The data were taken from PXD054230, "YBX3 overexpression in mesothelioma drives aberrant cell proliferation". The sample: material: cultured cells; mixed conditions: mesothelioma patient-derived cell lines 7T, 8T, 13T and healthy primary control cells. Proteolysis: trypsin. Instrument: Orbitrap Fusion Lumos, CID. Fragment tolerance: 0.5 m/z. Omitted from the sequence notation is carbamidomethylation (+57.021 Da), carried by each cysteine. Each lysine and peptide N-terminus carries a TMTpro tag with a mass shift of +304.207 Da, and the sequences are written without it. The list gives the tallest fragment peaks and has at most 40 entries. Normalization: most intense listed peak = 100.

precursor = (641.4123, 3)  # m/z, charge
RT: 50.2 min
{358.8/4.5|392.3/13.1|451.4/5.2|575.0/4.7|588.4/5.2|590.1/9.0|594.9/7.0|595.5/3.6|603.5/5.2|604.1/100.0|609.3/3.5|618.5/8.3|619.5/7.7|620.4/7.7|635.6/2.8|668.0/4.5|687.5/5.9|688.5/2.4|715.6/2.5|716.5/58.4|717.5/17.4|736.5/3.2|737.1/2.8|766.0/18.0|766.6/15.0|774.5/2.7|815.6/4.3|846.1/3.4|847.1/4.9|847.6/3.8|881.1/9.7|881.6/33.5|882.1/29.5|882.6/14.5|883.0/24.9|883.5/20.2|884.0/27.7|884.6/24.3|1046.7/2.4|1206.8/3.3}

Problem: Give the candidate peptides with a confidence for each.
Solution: {"SPVVSKPPAK": 0.99}

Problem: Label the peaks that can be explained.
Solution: y4^2 = 358.8 | b1 = 392.3 | y1 = 451.4 | y5^2 = 575.0 | b3 = 588.4 | b6-H2O^2 = 594.9 | b6^2 = 604.1 | y6^2 = 618.5 | y7^2 = 668.0 | b4 = 687.5 | b4 M+1 = 688.5 | y4 = 716.5 | b9^2 = 736.5 | y9^2 = 766.0 | b5 = 774.5 | b6 = 1206.8

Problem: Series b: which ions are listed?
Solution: b1, b3, b4, b5, b6 and b9.